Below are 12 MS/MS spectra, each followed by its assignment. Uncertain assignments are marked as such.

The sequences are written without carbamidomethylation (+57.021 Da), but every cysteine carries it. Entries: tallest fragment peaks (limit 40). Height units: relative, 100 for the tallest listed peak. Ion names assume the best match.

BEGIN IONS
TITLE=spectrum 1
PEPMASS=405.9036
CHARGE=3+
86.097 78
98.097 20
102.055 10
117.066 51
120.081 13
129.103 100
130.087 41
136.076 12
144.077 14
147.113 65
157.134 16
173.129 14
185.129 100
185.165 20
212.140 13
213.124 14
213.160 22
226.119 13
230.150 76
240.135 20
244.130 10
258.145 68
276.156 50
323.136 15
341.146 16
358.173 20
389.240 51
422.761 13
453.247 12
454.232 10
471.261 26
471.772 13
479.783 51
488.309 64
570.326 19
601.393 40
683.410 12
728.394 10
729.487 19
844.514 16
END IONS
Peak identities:
147.113: y1
276.156: y2
389.240: y3
488.309: y4
601.393: y5
258.145: b2
129.103: y1-H2O
130.087: y1-NH3
240.135: b2-H2O
102.055: a1
230.150: a2
185.165: int LV-CO
213.160: int LV
86.097: immonium L/I
Peptide matches: {"EKELNLVLEK as its M+1 isotope": 0.75, "EKELN[Deamidated]LVLEK": 0.15}
The extra dalton could be deamidation or an isotope peak.
Measured neutral mass: 1214.689 Da (M+1 peak)

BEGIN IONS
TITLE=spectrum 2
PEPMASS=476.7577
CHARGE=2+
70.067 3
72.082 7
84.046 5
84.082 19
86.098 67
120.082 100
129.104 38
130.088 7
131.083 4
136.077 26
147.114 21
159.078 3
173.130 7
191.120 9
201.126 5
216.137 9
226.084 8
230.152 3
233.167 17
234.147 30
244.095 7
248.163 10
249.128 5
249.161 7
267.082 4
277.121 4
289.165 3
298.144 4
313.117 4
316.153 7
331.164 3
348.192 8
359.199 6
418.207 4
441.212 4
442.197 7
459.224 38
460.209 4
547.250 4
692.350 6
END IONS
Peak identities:
147.114: y1
234.147: y2
201.126: b2
348.192: b3
129.104: y1-H2O
130.088: y1-NH3
216.137: y2-H2O
459.224: y4-H2O
460.209: y4-NH3
173.130: a2
244.095: int NQ[Deamidated]
84.082: immonium K-NH3
86.098: immonium L/I
120.082: immonium F
Peptide matches: {"LSFKNQ[Deamidated]SK": 0.55, "LSFKN[Deamidated]QSK": 0.40}
The peaks do not settle the modification site.
Measured neutral mass: 951.501 Da

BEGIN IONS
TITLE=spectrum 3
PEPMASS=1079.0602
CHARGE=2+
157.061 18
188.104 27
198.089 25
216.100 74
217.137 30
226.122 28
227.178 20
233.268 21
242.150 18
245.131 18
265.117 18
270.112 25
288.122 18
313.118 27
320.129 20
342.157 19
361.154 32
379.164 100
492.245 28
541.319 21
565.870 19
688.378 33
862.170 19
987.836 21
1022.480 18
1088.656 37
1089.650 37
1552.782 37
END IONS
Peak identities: nothing assigned
Peptide matches: unassigned
Measured neutral mass: 2156.106 Da

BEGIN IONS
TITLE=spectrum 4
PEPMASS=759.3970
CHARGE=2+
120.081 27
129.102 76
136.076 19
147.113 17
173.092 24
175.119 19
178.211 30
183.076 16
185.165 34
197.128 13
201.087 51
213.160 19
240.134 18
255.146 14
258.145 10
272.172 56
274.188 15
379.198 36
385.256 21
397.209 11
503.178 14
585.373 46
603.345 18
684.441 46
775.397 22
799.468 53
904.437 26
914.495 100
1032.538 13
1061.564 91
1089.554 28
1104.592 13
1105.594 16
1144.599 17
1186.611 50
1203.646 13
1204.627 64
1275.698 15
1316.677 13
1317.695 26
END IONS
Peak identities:
175.119: y1
272.172: y2
385.256: y3
585.373: y5
684.441: y6
799.468: y7
914.495: y8
1061.564: y9
1275.698: y11
255.146: y2-NH3
1144.599: y10-H2O
120.081: immonium F
Peptide matches: {"[Acetyl]-EALTFDDVSLIPR": 0.99}
PTMs: acetylation on the N-terminus
Mass error: +1.4 ppm
Share of listed intensity explained: 42%
Cleavages seen: 9 of 12
Measured neutral mass: 1516.779 Da

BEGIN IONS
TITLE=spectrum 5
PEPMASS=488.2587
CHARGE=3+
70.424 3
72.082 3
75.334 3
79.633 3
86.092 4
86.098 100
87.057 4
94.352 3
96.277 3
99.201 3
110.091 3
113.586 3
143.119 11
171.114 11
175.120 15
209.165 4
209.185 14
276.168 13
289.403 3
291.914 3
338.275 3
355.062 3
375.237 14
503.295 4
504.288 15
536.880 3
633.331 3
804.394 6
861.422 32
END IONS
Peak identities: nothing assigned
Peptide matches: no peptide assigned
Measured neutral mass: 1461.754 Da

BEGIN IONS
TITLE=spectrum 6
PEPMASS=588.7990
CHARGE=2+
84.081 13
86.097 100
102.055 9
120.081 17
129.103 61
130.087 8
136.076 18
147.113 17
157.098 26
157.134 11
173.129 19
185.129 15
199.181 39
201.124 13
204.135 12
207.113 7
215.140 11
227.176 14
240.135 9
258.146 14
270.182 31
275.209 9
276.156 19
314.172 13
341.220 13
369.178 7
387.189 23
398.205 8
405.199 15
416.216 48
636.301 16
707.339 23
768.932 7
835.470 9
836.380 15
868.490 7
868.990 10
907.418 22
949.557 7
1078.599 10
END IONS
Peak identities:
147.113: y1
204.135: y2
416.216: y4
636.301: y6
707.339: y7
836.380: y8
907.418: y9
129.103: y1-H2O
130.087: y1-NH3
398.205: y4-H2O
314.172: int LAE
84.081: immonium K-NH3
86.097: immonium L/I
102.055: immonium E
136.076: immonium Y
Peptide matches: {"[Acetyl]-LLAEAGYPDGK as its M+1 isotope": 0.90}
PTMs: acetylation on the N-terminus
Share of listed intensity explained: 51%
Cleavages seen: 7 of 10
Measured neutral mass: 1175.583 Da (M+1 peak)

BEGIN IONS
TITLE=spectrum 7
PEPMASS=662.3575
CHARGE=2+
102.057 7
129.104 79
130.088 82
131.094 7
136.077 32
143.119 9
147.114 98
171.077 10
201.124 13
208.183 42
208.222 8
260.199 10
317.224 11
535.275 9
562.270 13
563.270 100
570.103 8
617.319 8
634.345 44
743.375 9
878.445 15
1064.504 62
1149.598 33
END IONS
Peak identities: nothing assigned
Peptide matches: no peptide assigned
Measured neutral mass: 1322.700 Da

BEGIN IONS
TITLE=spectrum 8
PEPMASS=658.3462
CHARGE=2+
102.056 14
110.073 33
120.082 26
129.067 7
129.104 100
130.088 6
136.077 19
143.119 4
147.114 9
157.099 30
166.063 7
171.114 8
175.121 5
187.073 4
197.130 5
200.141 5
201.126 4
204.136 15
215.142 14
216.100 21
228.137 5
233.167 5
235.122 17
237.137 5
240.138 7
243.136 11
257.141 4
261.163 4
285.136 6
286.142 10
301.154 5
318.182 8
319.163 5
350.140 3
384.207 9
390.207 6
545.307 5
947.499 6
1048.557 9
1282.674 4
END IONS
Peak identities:
147.114: y1
204.136: y2
319.163: y3
390.207: b3
129.104: y1-H2O
130.088: y1-NH3
301.154: y3-H2O
545.307: y10-H3PO4++
120.082: immonium F
Peptide matches: {"KNFITLLS[Phospho]N[Deamidated]GK": 0.35, "KNFIT[Phospho]LLSNGK as its M+1 isotope": 0.30, "KNFIT[Phospho]LLSN[Deamidated]GK": 0.25}
Measured neutral mass: 1314.678 Da

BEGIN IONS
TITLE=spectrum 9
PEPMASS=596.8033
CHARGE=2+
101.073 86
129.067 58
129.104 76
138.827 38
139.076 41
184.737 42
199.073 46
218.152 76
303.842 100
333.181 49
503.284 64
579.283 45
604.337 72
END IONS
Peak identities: nothing assigned
Peptide matches: no peptide assigned
Measured neutral mass: 1191.592 Da

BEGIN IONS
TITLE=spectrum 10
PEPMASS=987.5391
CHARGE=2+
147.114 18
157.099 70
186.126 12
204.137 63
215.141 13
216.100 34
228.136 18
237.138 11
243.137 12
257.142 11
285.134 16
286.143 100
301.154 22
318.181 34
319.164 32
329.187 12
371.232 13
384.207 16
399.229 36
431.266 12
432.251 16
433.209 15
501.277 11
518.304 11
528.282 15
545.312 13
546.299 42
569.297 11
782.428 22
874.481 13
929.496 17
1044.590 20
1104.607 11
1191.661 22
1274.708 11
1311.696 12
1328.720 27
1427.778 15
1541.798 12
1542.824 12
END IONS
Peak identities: nothing assigned
Peptide matches: unassigned
Measured neutral mass: 1973.064 Da

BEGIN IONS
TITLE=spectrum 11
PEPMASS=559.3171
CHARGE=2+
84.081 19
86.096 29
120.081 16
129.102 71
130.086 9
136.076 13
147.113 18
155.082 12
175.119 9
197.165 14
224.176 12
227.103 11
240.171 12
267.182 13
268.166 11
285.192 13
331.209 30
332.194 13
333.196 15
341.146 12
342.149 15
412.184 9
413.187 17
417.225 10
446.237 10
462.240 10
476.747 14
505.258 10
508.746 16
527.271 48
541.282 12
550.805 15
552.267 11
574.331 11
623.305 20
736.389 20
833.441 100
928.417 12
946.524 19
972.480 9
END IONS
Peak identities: nothing assigned
Peptide matches: none found
Measured neutral mass: 1116.620 Da

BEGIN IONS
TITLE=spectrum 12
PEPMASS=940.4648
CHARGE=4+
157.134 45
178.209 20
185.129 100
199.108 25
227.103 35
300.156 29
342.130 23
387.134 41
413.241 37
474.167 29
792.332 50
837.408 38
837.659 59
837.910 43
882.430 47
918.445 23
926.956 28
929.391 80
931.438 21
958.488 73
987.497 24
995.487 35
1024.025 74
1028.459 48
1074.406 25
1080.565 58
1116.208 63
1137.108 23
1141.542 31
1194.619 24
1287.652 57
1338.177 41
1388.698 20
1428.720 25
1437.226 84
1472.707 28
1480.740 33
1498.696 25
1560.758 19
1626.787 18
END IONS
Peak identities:
792.332: y6
929.391: y7
1028.459: y8
1141.542: y9
1498.696: y12
1626.787: y13
882.430: y14++
1024.025: y17++
1080.565: y18++
1137.108: y19++
1194.619: y20++
1287.652: y22++
1338.177: y23++
1388.698: y24++
1437.226: y25++
958.488: y25+++
1480.740: y26++
987.497: y26+++
1560.758: y27++
1116.208: y29+++
185.129: b2
413.241: b4
1428.720: y25-NH3++
157.134: a2
199.108: int PT
227.103: int PE
300.156: int AID
342.130: int DPE
387.134: int PEC
474.167: int PECS
Peptide matches: {"IAIDPECSPTTGEDIIGIIHKDEIIVHNENCQK": 0.99}
PTMs: only the fixed ones
Mass error: +0.3 ppm
Share of listed intensity explained: 80%
Cleavages seen: 19 of 32
Measured neutral mass: 3757.830 Da

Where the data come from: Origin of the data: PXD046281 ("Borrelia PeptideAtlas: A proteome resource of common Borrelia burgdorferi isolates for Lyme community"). Taxon: Borreliella burgdorferi. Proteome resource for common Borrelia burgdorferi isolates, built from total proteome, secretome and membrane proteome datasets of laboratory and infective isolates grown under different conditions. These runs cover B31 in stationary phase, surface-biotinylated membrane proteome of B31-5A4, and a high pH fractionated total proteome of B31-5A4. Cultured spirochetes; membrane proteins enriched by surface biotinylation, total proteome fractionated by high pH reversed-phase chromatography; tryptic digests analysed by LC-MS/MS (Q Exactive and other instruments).